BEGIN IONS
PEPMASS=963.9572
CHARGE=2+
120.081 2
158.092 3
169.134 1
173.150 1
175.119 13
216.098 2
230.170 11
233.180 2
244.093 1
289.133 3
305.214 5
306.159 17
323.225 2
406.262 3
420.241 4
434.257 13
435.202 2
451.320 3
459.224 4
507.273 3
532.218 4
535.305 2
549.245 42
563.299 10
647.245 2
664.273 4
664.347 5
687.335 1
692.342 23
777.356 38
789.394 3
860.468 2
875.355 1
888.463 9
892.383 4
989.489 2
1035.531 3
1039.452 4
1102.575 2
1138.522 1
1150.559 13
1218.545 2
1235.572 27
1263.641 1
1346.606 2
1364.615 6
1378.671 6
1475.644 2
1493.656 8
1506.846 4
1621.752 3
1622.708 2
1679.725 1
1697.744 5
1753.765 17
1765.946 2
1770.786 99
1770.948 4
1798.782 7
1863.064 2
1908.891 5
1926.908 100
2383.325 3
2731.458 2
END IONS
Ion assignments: 120.081 = immonium F | 158.092 = y1-NH3 | 175.119 = y1 | 216.098 = internal NE-CO | 244.093 = internal NE | 289.133 = y2-NH3 | 305.214 = whole tag | 306.159 = y2 | 406.262 = a1 | 434.257 = b1 | 435.202 = y3 | 459.224 = internal PVFD | 532.218 = y4-NH3 | 535.305 = a2 | 549.245 = y4 | 563.299 = b2 | 647.245 = y5-NH3 | 664.273 = y5 | 664.347 = a3 | 687.335 = internal PVFDID | 692.342 = b3 | 777.356 = y6 | 789.394 = b4 | 860.468 = a5 | 875.355 = y7-NH3 | 888.463 = b5 | 892.383 = y7 | 1035.531 = b6 | 1039.452 = y8 | 1138.522 = y9 | 1150.559 = b7 | 1218.545 = y10-NH3 | 1235.572 = y10 | 1263.641 = b8 | 1346.606 = y11-H2O | 1364.615 = y11 | 1378.671 = b9 | 1475.644 = y12-H2O | 1493.656 = y12 | 1621.752 = b11 | 1926.908 = parent
Call: [TMTpro]-EEEPVFDIDNEMR - secure, 99%
Molecular formula: C76[13C]7H128N18[15N]2O30S; Error: -0.2 ppm; Protein: Titin (TTN, A0A9F5I8Y1); Organism: Python bivittatus

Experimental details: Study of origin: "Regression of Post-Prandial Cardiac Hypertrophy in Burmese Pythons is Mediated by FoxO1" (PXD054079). The sample analysed here came from Python bivittatus. Sample conditions: material: heart ventricle tissue; mixed: pooled feeding timepoints (TMT multiplex). The digestion used trypsin. Spectrometer: Q Exactive HF-X. Charge deconvolution was applied to those fragments whose charge was readable.